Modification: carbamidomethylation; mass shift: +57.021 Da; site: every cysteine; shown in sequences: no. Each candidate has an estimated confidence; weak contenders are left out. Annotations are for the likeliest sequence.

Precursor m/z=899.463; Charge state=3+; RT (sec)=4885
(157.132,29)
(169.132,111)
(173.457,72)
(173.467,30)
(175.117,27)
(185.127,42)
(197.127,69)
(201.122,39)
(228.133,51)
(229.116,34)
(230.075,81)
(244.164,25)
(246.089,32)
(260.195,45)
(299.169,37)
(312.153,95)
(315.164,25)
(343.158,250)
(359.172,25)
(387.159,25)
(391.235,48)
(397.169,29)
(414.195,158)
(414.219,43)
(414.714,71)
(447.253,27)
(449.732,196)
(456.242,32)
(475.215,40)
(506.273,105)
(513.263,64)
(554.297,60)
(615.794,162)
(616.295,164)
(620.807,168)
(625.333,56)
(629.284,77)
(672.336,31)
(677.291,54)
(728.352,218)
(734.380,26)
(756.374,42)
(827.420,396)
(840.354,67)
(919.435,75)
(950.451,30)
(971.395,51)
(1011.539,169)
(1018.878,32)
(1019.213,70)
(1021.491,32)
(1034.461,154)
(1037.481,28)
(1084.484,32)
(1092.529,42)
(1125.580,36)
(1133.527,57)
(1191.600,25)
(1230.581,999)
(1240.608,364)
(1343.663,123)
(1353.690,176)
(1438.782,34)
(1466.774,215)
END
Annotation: y2 +LK = 260.20, y3 +M = 391.24, y4 +Y = 554.30, y5 +A = 625.33, y6 +M = 756.37, y7 +Y = 919.44, y8 +D = 1034.46, y9 +V = 1133.53, y10 +P = 1230.58, y10^2 = 615.79, y11 +L = 1343.66, y11^2 = 672.34, b3 +RDD = 387.16, b5 +IE = 629.28, b6 +V = 728.35, b7 +V = 827.42, b8^2 +A = 449.73, b9 +I = 1011.54, b9^2 = 506.27, b10 +N = 1125.58, b11 +D = 1240.61, b11^2 = 620.81, b12 +L = 1353.69, b13 +L = 1466.77, a13 = 1438.78, internal AI-CO = 157.13, internal PV-CO = 169.13, internal AI = 185.13, internal PV = 197.13, internal DI-CO = 201.12, internal IN = 228.13, internal DI = 229.12, internal ND = 230.08, internal AIN = 299.17, internal PVD = 312.15, internal IND = 343.16, internal AIND = 414.20, internal INDL = 456.24, internal PVDY = 475.22, internal PVDYMA = 677.29, y10^2 iso1 = 616.30
ID: RDDIEVVAINDLLPVDYMAYMLK
Confidence: 99%
Lower-ranked matches: none
Modified residues: none | Elemental formula: C121H194N28O37S2 | Intensity explained: 85% | Backbone bonds with an ion: 18 of 22 | Residues whose order the peaks leave open: R1-D3, I4-E5, L22-K23
Apparently also in the isolation window: NMITGAAQM[+15.9949]DGAILVVAATDGVMAQTK/3 at m/z 898.45, with b2 = 246.09, b3 = 359.17, y4 = 447.25, y7 = 734.38, y9 = 950.45, y10 = 1021.49, y11 = 1092.53, y12 = 1191.60

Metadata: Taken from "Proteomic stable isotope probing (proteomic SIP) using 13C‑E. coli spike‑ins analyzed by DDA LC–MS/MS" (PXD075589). Sample details: organism: mouse gut microbiome with Escherichia coli spike-in; material: feces peptides spiked with E. coli peptides; treatment: 13C-labeled E. coli peptide spike-in; dose: 50 atom% 13C. Peptides were produced with trypsin as the protease. Fragment spectra were generated by HCD and measured on Orbitrap Fusion.